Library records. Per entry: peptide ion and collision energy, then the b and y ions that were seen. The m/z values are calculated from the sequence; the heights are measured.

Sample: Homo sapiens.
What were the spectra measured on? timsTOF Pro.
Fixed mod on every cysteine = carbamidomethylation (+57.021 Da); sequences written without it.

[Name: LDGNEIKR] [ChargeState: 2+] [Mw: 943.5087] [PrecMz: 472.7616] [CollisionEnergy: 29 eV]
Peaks
m/z 831.432: 1000 y7
m/z 770.404: 114 b7
m/z 716.405: 831 y6
m/z 659.383: 160 y5
m/z 545.341: 254 y4
m/z 529.225: 153 b5
m/z 416.298: 283 y3
m/z 400.183: 428 b4
m/z 303.214: 317 y2
m/z 229.118: 213 b2

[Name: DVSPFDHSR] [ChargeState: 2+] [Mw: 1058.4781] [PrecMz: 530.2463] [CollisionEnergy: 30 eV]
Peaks
m/z 845.390: 775 y7
m/z 758.358: 1000 y6
m/z 661.305: 921 y5
m/z 514.237: 584 y4
m/z 399.210: 899 y3

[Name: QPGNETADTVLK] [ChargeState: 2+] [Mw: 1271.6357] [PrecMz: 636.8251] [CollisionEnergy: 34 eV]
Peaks
m/z 1047.532: 295 y10
m/z 990.510: 510 y9
m/z 876.467: 859 y8
m/z 747.425: 1000 y7
m/z 646.377: 356 y6
m/z 575.340: 403 y5
m/z 460.313: 416 y4
m/z 359.265: 416 y3

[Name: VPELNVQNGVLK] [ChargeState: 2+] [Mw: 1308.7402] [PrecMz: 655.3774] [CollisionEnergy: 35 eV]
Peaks
m/z 1210.679: 235 y11
m/z 1113.626: 581 y10
m/z 1050.558: 112 b10
m/z 984.584: 385 y9
m/z 951.489: 547 b9
m/z 871.500: 497 y8
m/z 757.457: 374 y7
m/z 658.388: 1000 y6
m/z 652.366: 346 b6
m/z 553.298: 363 b5
m/z 439.255: 514 b4
m/z 260.197: 385 y2

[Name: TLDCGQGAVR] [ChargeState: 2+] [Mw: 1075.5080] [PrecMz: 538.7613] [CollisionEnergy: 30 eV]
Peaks
m/z 862.384: 836 y8
m/z 747.357: 600 y7
m/z 587.326: 371 y6
m/z 530.305: 736 y5
m/z 402.246: 914 y4
m/z 330.166: 564 b3
m/z 215.139: 1000 b2

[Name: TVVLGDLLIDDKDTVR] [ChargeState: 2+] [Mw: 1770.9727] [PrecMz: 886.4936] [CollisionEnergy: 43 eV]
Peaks
m/z 1472.796: 245 y13
m/z 1302.690: 62 y11
m/z 1187.663: 212 y10
m/z 1074.579: 274 y9
m/z 961.495: 765 y8
m/z 848.411: 207 y7
m/z 733.384: 385 y6
m/z 698.408: 404 b7
m/z 618.357: 457 y5
m/z 585.324: 510 b6
m/z 490.262: 414 y4
m/z 470.297: 327 b5
m/z 413.276: 524 b4
m/z 375.235: 1000 y3
m/z 300.192: 596 b3
m/z 201.123: 389 b2

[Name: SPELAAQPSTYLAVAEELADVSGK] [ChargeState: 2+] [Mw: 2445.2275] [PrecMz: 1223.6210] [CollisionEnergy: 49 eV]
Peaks
m/z 1117.573: 263 y11
m/z 982.484: 864 b10
m/z 697.352: 1000 b7
m/z 569.293: 856 b6
m/z 505.262: 398 y5
m/z 498.256: 525 b5
m/z 427.219: 102 b4
m/z 291.166: 169 y3

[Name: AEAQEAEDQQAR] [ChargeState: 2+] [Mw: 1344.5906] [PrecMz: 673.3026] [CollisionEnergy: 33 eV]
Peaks
m/z 1145.518: 815 y10
m/z 1100.449: 685 b10
m/z 1074.481: 898 y9
m/z 946.422: 1000 y8
m/z 817.380: 528 y7
m/z 746.343: 519 y6
m/z 729.305: 593 b7
m/z 617.300: 722 y5
m/z 600.262: 833 b6
m/z 529.225: 296 b5
m/z 502.273: 593 y4
m/z 374.215: 287 y3

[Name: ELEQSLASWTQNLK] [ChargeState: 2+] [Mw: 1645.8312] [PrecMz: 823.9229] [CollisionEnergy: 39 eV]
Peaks
m/z 1500.733: 321 b13
m/z 1387.649: 791 b12
m/z 1275.669: 358 y11
m/z 1147.611: 157 y10
m/z 1060.579: 597 y9
m/z 947.495: 1000 y8
m/z 876.457: 597 y7
m/z 789.425: 567 y6
m/z 771.388: 396 b7
m/z 603.346: 157 y5
m/z 587.267: 381 b5
m/z 502.298: 433 y4
m/z 500.235: 552 b4
m/z 372.177: 560 b3
m/z 260.197: 589 y2

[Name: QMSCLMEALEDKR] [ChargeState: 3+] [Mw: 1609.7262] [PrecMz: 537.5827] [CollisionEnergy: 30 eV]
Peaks
m/z 1104.572: 261 y9
m/z 991.488: 447 y8
m/z 860.447: 441 y7
m/z 751.294: 340 b6
m/z 741.841: 691 y12++
m/z 731.405: 776 y6
m/z 676.321: 601 y11++
m/z 660.367: 532 y5
m/z 632.805: 436 y10++
m/z 547.283: 1000 y4
m/z 418.241: 319 y3
m/z 330.687: 649 y5++
m/z 303.214: 601 y2

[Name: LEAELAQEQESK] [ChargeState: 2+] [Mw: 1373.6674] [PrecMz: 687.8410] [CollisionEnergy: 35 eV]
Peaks
m/z 1132.548: 336 y10
m/z 932.468: 712 y8
m/z 819.384: 72 y7
m/z 755.393: 712 b7
m/z 627.335: 496 b6
m/z 620.289: 544 y5
m/z 491.246: 1000 y4
m/z 443.214: 848 b4

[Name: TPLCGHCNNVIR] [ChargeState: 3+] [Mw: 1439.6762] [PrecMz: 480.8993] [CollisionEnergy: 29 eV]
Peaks
m/z 1129.499: 480 y9
m/z 969.468: 420 y8
m/z 912.447: 310 y7
m/z 775.388: 765 y6
m/z 670.322: 425 y11++
m/z 621.795: 640 y10++
m/z 615.357: 435 y5
m/z 565.253: 715 y9++
m/z 501.314: 1000 y4
m/z 485.238: 520 y8++
m/z 456.727: 410 y7++
m/z 387.271: 495 y3
m/z 288.203: 350 y2

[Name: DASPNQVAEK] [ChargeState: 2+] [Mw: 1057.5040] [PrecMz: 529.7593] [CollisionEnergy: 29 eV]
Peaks
m/z 872.447: 621 y8
m/z 785.415: 937 y7
m/z 688.362: 716 y6
m/z 574.320: 758 y5
m/z 446.261: 916 y4
m/z 347.193: 853 y3
m/z 276.155: 1000 y2